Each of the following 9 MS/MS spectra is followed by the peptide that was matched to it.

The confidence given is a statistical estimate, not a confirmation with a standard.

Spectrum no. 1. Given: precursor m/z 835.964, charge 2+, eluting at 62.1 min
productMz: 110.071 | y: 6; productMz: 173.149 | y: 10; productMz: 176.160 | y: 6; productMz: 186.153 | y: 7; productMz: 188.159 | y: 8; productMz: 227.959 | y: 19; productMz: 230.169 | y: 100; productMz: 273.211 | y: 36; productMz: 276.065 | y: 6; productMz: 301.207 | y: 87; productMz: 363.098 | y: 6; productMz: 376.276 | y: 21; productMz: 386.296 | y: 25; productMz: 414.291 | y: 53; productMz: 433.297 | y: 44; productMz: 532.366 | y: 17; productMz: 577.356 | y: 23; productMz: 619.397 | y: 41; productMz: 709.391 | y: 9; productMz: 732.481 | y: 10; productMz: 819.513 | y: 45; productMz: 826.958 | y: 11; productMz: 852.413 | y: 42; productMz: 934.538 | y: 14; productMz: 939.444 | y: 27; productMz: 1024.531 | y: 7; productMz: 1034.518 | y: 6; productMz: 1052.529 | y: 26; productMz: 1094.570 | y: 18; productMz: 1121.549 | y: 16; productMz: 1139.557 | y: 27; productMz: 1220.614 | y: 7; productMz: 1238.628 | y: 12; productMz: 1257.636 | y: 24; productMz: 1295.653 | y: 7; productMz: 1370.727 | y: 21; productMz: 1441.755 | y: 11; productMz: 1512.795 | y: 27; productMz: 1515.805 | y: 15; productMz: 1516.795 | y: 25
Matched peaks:
376.276,y1 +K[TMT6plex]
433.297,y2 +G
532.366,y3 +V
619.397,y4 +S
732.481,y5 +L
819.513,y6 +S
934.538,y7 +D
1094.570,y8 +C[Carbamidomethyl]
1257.636,y9 +Y
1370.727,y10 +I
301.207,b1 +[TMT6plex]-A
414.291,b2 +I
577.356,b3 +Y
852.413,b5 +C[Carbamidomethyl]D
939.444,b6 +S
1052.529,b7 +L
1139.557,b8 +S
1238.628,b9 +V
1295.653,b10 +G
1034.518,b7-H2O
1121.549,b8-H2O
1220.614,b9-H2O
273.211,a1
386.296,a2
1024.531,a7
826.958,p-H2O++
276.065,int. C[Carbamidomethyl]D
363.098,int. C[Carbamidomethyl]DS
230.169,whole tag
Candidates:
- [TMT6plex]-AIYC[Carbamidomethyl]DSLSVGK[TMT6plex] [near certain, 99%]
Theoretical neutral mass: 1669.9115 Da; Matched intensity: 84%

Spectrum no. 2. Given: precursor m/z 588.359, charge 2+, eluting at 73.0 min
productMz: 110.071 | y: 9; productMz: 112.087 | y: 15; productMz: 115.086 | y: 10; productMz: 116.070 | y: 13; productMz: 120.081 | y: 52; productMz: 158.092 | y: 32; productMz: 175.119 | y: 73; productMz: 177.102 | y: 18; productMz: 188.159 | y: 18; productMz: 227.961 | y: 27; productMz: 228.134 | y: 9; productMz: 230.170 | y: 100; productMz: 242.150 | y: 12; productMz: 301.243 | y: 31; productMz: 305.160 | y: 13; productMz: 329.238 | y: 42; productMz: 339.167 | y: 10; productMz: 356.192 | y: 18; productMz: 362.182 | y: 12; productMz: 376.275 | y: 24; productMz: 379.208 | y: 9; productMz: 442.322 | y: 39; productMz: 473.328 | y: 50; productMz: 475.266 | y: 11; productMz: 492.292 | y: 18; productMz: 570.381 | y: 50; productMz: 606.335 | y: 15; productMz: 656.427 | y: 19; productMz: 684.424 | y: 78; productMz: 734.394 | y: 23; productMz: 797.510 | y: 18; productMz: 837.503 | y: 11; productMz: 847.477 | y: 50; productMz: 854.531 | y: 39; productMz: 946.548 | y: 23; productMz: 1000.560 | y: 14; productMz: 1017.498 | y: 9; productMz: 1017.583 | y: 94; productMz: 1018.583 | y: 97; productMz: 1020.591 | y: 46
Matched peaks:
175.119,y1 +R
379.208,y3 +GF
492.292,y4 +L
606.335,y5 +N
734.394,y6 +Q
847.477,y7 +L
329.238,b1 +[TMT6plex]-V
442.322,b2 +L
570.381,b3 +Q
684.424,b4 +N
797.510,b5 +L
854.531,b6 +G
158.092,y1-NH3
305.160,y2-NH3
362.182,y3-NH3
475.266,y4-NH3
837.503,b6-NH3
301.243,a1
656.427,a4
228.134,int. NL
242.150,int. LQ
356.192,int. LQN
112.087,imm R-NH3
120.081,imm F
230.170,whole tag
Candidates:
- [TMT6plex]-VLQNLGFR [near certain, 99%]
Theoretical neutral mass: 1174.7025 Da; Matched intensity: 63%

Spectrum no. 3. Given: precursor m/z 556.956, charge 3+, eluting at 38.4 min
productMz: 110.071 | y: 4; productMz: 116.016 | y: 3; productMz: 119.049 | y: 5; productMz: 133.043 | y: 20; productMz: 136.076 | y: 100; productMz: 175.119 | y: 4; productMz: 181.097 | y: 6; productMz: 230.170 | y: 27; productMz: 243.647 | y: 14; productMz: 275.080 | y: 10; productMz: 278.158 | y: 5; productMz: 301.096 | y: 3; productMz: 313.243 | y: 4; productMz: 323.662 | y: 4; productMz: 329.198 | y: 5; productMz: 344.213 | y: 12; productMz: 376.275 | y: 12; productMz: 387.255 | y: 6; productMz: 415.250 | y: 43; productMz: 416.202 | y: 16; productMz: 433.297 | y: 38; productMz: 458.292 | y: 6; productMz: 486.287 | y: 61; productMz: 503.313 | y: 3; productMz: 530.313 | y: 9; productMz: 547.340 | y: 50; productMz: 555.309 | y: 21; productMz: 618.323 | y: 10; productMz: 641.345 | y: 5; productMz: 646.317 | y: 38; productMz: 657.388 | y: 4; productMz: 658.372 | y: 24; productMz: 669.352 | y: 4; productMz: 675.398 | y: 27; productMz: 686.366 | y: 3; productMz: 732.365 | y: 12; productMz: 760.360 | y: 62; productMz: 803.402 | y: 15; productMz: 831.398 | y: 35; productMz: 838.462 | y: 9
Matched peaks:
376.275,y1 +K[TMT6plex]
433.297,y2 +G
547.340,y3 +N
675.398,y4 +Q
838.462,y5 +Y
344.213,b1 +[TMT6plex]-N
415.250,b2 +A
486.287,b3 +A
646.317,b4 +C[Carbamidomethyl]
760.360,b5 +N
831.398,b6 +A
530.313,y3-NH3
657.388,y4-H2O
658.372,y4-NH3
387.255,a2
458.292,a3
618.323,a4
732.365,a5
803.402,a6
275.080,int. C[Carbamidomethyl]N
133.043,imm C(cam)
136.076,imm Y
230.170,whole tag
Candidates:
- [TMT6plex]-NAAC[Carbamidomethyl]NAYQNGK[TMT6plex] [near certain, 99%]
Theoretical neutral mass: 1667.8455 Da; Matched intensity: 85%

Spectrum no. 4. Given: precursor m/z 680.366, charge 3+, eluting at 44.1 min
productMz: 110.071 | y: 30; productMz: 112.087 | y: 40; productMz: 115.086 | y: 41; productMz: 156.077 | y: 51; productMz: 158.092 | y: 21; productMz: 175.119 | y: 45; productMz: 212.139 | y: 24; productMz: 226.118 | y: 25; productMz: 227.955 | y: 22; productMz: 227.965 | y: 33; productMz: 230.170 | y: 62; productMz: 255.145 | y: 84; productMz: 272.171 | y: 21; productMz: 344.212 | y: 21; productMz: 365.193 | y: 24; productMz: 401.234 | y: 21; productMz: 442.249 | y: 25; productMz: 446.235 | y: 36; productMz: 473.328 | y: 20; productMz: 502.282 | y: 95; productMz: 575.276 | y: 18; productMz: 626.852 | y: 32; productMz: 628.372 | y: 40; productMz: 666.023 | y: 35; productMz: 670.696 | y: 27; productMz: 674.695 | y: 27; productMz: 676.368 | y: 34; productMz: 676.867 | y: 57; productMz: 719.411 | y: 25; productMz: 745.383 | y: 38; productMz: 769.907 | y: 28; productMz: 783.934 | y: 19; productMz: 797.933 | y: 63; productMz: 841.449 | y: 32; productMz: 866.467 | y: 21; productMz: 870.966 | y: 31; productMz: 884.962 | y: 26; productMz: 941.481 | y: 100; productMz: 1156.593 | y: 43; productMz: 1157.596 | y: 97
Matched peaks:
175.119,y1 +R
272.171,y2 +P
446.235,y4 +SS
575.276,y5 +E
745.383,y7 +GL
1156.593,y11
344.212,b1 +[TMT6plex]-N
401.234,b2 +G
502.282,b3 +T
442.249,b6++ +PQR
676.368,b11++
158.092,y1-NH3
255.145,y2-NH3
866.467,b6-NH3
674.695,p-NH3+++
112.087,imm R-NH3
230.170,whole tag
Candidates:
- [TMT6plex]-NGTPQRPSNLGLESSPR [near certain, 99%]
Theoretical neutral mass: 2038.0759 Da; Matched intensity: 43%

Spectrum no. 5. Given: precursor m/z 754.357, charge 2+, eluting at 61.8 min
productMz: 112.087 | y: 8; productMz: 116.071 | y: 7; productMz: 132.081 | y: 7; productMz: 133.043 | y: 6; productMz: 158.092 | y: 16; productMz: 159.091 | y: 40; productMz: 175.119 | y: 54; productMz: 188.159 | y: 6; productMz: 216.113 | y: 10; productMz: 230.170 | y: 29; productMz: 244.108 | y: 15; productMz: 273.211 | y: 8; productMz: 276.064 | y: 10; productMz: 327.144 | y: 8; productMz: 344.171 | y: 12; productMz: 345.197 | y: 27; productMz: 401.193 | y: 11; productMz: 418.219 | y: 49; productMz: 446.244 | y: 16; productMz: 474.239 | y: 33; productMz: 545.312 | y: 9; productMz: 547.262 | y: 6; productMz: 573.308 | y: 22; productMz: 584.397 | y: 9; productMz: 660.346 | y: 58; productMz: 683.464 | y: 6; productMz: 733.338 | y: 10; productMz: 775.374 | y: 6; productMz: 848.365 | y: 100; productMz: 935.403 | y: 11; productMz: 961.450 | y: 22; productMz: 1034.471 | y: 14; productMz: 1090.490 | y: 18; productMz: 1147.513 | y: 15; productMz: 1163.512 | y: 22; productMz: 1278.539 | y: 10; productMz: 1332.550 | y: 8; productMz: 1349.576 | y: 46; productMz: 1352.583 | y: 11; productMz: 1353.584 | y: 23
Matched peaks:
175.119,y1 +R
418.219,y3 +GW
547.262,y4 +E
660.346,y5 +I
775.374,y6 +D
935.403,y7 +C[Carbamidomethyl]
1034.471,y8 +V
1163.512,y9 +E
345.197,b1 +[TMT6plex]-D
474.239,b2 +E
573.308,b3 +V
733.338,b4 +C[Carbamidomethyl]
848.365,b5 +D
961.450,b6 +I
1090.490,b7 +E
1147.513,b8 +G
158.092,y1-NH3
344.171,y2-NH3
401.193,y3-NH3
446.244,a2
545.312,a3
216.113,int. GW-CO
244.108,int. GW
276.064,int. C[Carbamidomethyl]D
112.087,imm R-NH3
133.043,imm C(cam)
159.091,imm W
230.170,whole tag
Candidates:
- [TMT6plex]-DEVC[Carbamidomethyl]DIEGWR [near certain, 99%]
Theoretical neutral mass: 1506.6976 Da; Matched intensity: 81%

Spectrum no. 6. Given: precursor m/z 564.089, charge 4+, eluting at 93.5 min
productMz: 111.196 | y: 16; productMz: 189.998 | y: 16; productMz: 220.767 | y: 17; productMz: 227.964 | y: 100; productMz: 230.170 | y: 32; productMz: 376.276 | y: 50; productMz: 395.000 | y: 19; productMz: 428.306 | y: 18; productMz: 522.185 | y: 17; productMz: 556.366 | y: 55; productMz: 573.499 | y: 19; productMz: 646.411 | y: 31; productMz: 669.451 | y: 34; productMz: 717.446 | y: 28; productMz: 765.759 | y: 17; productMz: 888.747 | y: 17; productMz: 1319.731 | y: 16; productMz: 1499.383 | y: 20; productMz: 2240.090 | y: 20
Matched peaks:
376.276,y1 +K[TMT6plex]
646.411,y4 +GNV
717.446,y5 +A
428.306,b2 +[TMT6plex]-VV
556.366,b3 +Q
669.451,b4 +L
230.170,whole tag
Candidates:
- [TMT6plex]-VVQLEQQLQQLAGNVK[TMT6plex] [very likely, 90%]
Theoretical neutral mass: 2252.3258 Da; Matched intensity: 46%

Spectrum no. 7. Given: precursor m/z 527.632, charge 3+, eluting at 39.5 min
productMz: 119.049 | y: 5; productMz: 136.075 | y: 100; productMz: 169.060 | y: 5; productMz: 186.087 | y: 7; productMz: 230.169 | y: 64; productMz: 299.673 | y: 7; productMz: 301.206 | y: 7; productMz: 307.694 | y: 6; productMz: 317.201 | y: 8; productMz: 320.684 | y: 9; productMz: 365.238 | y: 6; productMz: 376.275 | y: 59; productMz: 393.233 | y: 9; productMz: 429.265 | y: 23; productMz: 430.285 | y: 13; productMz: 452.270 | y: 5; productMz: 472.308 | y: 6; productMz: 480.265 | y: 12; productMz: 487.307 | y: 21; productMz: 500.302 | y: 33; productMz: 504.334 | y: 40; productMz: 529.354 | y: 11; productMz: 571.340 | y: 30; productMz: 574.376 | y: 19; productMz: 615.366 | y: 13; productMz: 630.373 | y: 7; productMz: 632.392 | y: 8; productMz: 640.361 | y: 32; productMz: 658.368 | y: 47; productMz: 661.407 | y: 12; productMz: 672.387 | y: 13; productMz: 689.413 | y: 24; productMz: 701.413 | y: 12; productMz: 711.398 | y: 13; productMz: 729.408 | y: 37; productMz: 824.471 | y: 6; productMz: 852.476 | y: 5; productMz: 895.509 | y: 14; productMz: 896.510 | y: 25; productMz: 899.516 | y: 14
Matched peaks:
376.275,y1 +K[TMT6plex]
504.334,y2 +Q
632.392,y3 +Q
689.413,y4 +G
852.476,y5 +Y
301.206,b1 +[TMT6plex]-A
429.265,b2 +Q
500.302,b3 +A
571.340,b4 +A
658.368,b5 +S
729.408,b6 +A
487.307,y2-NH3
615.366,y3-NH3
672.387,y4-NH3
640.361,b5-H2O
711.398,b6-H2O
472.308,a3
630.373,a5
701.413,a6
186.087,int. GQ
136.075,imm Y
230.169,whole tag
Candidates:
- [TMT6plex]-AQAASAYGQQK[TMT6plex] [near certain, 99%]
Theoretical neutral mass: 1579.8724 Da; Matched intensity: 76%

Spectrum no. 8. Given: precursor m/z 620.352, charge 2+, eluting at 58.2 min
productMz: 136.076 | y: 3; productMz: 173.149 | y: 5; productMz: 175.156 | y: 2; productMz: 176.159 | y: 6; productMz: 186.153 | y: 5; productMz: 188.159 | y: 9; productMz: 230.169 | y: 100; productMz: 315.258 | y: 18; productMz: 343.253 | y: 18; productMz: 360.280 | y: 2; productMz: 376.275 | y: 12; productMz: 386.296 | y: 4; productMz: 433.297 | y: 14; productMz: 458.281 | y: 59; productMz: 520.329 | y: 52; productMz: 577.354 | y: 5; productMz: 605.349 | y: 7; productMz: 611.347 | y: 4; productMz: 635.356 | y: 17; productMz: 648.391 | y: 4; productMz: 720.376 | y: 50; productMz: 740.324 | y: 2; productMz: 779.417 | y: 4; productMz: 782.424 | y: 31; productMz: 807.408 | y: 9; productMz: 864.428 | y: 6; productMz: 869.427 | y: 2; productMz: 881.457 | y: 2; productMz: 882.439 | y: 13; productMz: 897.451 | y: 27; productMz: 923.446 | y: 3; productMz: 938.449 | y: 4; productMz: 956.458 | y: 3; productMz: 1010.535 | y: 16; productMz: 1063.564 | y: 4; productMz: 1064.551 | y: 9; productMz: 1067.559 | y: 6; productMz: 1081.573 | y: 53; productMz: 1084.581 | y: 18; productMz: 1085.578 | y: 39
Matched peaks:
376.275,y1 +K[TMT6plex]
433.297,y2 +G
520.329,y3 +S
635.356,y4 +D
782.424,y5 +F
897.451,y6 +D
343.253,b1 +[TMT6plex]-L
458.281,b2 +D
605.349,b3 +F
720.376,b4 +D
807.408,b5 +S
864.428,b6 +G
315.258,a1
577.354,a3
779.417,a5
611.347,p-H2O++
230.169,whole tag
Candidates:
- [TMT6plex]-LDFDSGK[TMT6plex] [near certain, 99%]
Theoretical neutral mass: 1238.6912 Da; Matched intensity: 67%

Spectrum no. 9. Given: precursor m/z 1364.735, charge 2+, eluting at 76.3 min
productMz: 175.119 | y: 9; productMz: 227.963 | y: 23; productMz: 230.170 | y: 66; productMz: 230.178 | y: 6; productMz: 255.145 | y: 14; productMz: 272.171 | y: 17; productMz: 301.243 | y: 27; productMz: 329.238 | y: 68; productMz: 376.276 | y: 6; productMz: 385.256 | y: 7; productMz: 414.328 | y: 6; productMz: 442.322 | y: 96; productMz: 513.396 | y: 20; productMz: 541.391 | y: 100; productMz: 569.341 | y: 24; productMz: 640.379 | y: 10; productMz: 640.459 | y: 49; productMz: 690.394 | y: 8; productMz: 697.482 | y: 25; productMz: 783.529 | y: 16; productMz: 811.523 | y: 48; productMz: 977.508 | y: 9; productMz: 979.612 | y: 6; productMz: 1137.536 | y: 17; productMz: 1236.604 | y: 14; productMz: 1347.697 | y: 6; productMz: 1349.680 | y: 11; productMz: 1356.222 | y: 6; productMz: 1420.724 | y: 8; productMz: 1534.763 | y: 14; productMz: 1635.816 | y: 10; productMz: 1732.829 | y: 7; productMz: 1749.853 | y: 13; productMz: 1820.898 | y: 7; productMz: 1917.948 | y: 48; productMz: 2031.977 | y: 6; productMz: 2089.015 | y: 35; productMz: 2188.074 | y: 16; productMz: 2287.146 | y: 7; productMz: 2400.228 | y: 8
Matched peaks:
175.119,y1 +R
272.171,y2 +P
385.256,y3 +I
569.341,y5 +PS
640.379,y6 +A
977.508,y9 +SSY
1137.536,y10 +C[Carbamidomethyl]
1236.604,y11 +V
1349.680,y12 +L
1420.724,y13 +A
1534.763,y14 +N
1635.816,y15 +T
1749.853,y16 +N
1820.898,y17 +A
1917.948,y18 +P
2031.977,y19 +N
2089.015,y20 +G
2188.074,y21 +V
2287.146,y22 +V
2400.228,y23 +L
329.238,b1 +[TMT6plex]-V
442.322,b2 +L
541.391,b3 +V
640.459,b4 +V
697.482,b5 +G
811.523,b6 +N
979.612,b8 +PA
255.145,y2-NH3
1732.829,y16-NH3
301.243,a1
414.328,a2
513.396,a3
783.529,a6
1356.222,p-NH3++
230.170,whole tag
Candidates:
- [TMT6plex]-VLVVGNPANTNALVC[Carbamidomethyl]SSYAPSIPR [near certain, 99%]
Theoretical neutral mass: 2727.4581 Da; Matched intensity: 95%

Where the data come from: Material from Drosophila melanogaster was analysed. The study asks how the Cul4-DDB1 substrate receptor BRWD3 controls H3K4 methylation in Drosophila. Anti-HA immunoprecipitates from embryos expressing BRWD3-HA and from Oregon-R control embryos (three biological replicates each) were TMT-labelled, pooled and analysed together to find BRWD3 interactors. Conditions of this sample: material: embryos; time: 18-24 h after egg laying; extract: anti-HA immunoprecipitation; mixed conditions: BRWD3-HA IP and Oregon-R control IP, 3 replicates each. Enzyme used for proteolysis: trypsin. The instrument in this experiment was Orbitrap Fusion; ions were fragmented by HCD.